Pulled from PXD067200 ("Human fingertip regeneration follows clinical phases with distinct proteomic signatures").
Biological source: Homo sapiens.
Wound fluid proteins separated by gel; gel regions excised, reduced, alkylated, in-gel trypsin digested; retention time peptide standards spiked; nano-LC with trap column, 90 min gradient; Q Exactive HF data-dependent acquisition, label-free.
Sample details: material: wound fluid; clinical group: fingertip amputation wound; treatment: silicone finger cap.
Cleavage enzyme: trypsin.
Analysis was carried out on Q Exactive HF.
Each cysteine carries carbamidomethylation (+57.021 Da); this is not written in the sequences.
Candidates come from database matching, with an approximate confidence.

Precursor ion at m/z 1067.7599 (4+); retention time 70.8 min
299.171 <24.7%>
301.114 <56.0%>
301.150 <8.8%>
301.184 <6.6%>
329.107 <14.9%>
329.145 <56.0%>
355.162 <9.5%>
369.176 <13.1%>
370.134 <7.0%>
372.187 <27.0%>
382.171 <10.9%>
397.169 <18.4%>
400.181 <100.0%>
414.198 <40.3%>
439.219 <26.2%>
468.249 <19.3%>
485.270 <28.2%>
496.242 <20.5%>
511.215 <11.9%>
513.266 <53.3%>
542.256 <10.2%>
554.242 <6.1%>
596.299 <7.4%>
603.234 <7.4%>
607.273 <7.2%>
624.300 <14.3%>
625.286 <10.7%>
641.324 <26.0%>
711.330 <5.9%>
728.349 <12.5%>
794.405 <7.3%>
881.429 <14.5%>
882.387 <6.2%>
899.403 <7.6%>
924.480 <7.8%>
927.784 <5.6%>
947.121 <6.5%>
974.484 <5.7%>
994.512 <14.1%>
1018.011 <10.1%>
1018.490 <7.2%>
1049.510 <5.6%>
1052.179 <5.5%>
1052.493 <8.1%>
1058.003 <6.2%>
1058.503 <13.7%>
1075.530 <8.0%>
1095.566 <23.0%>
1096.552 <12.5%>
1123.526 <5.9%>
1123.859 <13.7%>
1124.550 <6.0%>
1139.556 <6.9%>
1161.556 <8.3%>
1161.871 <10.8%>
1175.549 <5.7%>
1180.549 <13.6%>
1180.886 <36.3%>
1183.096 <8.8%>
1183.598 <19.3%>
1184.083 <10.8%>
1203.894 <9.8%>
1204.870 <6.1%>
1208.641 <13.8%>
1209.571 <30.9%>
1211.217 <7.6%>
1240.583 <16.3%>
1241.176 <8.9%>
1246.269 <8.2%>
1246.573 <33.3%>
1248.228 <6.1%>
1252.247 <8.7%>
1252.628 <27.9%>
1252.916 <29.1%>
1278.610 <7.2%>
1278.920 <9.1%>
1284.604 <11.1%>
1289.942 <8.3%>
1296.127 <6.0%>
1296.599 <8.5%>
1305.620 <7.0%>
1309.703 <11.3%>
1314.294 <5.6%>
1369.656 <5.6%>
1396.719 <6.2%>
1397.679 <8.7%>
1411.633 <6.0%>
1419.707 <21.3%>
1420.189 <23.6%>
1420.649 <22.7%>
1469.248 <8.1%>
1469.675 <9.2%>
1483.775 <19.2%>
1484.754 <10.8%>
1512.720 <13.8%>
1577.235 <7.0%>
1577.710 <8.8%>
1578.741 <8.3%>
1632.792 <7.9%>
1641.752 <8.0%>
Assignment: VDNALQSGNSQESVTEQDSKDSTYSLSSTLTLSK[Acetyl]ADYEK
Match confidence: uncertain
Observed mass: 4267.010 Da
Fragment annotation: y3 +YEK = 439.219, y4 +D = 554.242, y5 +A = 625.286, y9 = 1096.552, y13 = 1484.754, y16++ +YSL = 924.480, y18++ +ST = 1018.490, y21++ +SKD = 1183.598, y24++ +EQD = 1369.656, y25++ +T = 1420.189, y25+++ = 947.121, y28+++ +ESV = 1052.179, y29++ +Q = 1641.752, y30+++ +S = 1123.859, y31+++ +N = 1161.871, y32+++ +G = 1180.886, b3 +VDN = 329.145, b4 +A = 400.181, b5 +L = 513.266, b6 +Q = 641.324, b7 +S = 728.349, y5-H2O = 607.273, y23-H2O++ = 1296.127, y23-NH3++ = 1296.599, y29-H2O++ = 1632.792, b4-H2O = 382.171, b5-NH3 = 496.242, b6-NH3 = 624.300, b7-NH3 = 711.330, b9-NH3 = 882.387, b14-H2O = 1411.633, b15-H2O = 1512.720, b30-H2O++ = 1577.710, a3 = 301.150, a4 = 372.187, a5 = 485.270, internal NAL = 299.171, internal DNA = 301.114, internal DNAL = 414.198